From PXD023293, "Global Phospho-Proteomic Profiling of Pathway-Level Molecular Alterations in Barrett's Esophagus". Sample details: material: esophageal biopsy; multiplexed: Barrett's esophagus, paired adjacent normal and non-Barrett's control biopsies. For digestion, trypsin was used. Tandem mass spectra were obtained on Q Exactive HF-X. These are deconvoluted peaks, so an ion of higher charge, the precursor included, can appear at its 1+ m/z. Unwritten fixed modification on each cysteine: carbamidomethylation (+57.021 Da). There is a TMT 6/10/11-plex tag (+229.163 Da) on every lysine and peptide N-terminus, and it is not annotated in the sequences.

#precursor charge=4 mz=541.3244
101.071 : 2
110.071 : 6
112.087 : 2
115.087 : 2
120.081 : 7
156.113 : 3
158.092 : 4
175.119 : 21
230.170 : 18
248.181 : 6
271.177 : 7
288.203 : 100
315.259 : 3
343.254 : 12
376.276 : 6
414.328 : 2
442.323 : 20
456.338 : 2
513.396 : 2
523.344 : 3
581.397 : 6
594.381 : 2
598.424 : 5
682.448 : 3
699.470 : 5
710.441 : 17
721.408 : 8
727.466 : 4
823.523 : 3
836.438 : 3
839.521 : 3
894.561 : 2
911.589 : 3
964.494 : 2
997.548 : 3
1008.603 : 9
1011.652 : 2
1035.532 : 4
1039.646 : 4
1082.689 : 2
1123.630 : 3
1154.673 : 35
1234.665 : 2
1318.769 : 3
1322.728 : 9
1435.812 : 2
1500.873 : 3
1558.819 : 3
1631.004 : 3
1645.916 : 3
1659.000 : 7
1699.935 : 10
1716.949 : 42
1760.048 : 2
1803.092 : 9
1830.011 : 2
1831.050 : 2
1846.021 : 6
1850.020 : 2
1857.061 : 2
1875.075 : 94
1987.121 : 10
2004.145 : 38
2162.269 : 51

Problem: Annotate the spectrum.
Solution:
y1 175.119
y2 288.203
y6 1008.603
y7 1123.630
y9 1322.728
y10 1435.812
b1 343.254
b2 442.323
b3 598.424
b4 727.466
b6 911.589
b7 1039.646
b8 1154.673
b10 1659.000
b11 1760.048
b12 1875.075
y1-NH3 158.092
y2-NH3 271.177
y8-NH3 1234.665
b3-NH3 581.397
b4-NH3 710.441
b5-NH3 823.523
b6-NH3 894.561
b12-H2O 1857.061
a1 315.259
a2 414.328
a4 699.470
a7 1011.652
a10 1631.004
p 2162.269
int(DFKT) 721.408
Imm-Q 101.071
Imm-R-NH3 112.087
Imm-F 120.081
tag ion 230.170

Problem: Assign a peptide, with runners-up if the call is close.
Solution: LVREIAQDFKTDLR (prob. 99%)